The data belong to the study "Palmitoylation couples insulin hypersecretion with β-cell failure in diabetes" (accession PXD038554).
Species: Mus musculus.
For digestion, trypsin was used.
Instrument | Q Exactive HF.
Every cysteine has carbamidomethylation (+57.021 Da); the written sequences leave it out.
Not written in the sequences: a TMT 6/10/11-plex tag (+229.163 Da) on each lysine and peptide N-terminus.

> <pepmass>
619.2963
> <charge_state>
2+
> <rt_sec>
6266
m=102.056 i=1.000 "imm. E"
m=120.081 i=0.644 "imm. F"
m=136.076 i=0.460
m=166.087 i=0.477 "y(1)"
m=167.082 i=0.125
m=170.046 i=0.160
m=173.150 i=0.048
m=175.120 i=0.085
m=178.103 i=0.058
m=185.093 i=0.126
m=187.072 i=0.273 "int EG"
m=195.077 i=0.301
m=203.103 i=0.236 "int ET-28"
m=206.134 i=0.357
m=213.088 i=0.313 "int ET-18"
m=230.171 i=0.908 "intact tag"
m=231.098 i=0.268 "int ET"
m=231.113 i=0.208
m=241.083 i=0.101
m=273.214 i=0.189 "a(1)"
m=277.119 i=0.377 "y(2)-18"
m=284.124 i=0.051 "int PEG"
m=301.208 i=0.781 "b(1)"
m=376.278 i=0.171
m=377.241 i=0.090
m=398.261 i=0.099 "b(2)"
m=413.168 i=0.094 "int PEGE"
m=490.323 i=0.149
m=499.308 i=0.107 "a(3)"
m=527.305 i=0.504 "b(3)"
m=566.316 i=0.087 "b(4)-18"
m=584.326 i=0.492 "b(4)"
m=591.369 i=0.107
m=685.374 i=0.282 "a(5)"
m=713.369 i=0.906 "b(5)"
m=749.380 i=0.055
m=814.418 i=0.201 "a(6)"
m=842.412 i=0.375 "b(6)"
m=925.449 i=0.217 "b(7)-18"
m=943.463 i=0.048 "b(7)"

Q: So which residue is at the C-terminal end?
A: Phenylalanine, i.e. F.

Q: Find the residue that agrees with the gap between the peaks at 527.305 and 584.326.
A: Observed 57.021, residue mass 57.021, matched to glycine (G).

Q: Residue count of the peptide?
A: The peptide is 9 residues long.

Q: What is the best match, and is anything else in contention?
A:
1) APEGEETEF - confident, 99%

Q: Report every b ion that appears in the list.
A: b1, b2, b3, b4, b5, b6 and b7.

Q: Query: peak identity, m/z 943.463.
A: m/z 943.463 is b(7): the first 7 residues (APEGEET), charge 1+.

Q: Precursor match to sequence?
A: With a calculated m/z of 619.2929, the error comes to +5.4 ppm.

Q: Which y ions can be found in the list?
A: y1.